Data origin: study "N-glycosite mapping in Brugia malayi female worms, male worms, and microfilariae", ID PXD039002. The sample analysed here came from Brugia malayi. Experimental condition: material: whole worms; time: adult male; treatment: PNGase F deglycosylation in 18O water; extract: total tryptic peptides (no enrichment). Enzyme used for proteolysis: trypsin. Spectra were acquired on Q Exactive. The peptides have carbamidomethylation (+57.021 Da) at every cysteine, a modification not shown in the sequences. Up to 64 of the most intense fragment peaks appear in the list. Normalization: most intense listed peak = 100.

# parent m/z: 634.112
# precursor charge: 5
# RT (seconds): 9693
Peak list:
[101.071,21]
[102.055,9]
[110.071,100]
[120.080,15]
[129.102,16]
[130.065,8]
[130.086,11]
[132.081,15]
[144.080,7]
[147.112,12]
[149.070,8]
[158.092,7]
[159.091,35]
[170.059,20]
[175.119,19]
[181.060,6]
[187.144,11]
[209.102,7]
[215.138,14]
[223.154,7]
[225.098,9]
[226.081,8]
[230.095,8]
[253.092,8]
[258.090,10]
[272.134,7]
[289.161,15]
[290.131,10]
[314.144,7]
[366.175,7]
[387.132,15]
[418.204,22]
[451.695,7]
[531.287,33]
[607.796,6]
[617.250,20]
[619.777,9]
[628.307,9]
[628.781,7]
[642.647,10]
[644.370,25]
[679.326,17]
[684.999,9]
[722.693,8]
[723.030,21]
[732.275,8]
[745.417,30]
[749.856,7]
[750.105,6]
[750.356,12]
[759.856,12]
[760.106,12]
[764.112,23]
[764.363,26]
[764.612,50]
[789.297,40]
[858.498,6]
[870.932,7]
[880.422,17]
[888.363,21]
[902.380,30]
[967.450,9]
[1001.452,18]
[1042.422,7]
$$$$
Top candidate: IGDERDTDVIQNAQAHISVHSPCEFSLK (60%)
Peak assignments:
ion	m/z
imm(Q)	101.071
imm(E)	102.055
imm(H)	110.071
imm(F)	120.080
y1-H2O	129.102
y1-NH3	130.086
y1	147.112
int(QNA)	314.144
int(PCE)	387.132
b8++	451.695
y18+++	684.999
y19+++	722.693
y19+++ 13C	723.030
y7	880.422
b8	902.380
y8	967.450
b9	1001.452
Probably mixed in: WMLDHEETLTLLENR/3 at m/z 633.98, with y1 175.119, y2 289.161, y3 418.204, y4 531.287, y5 644.370, y6 745.417, y7 858.498, b8 1042.422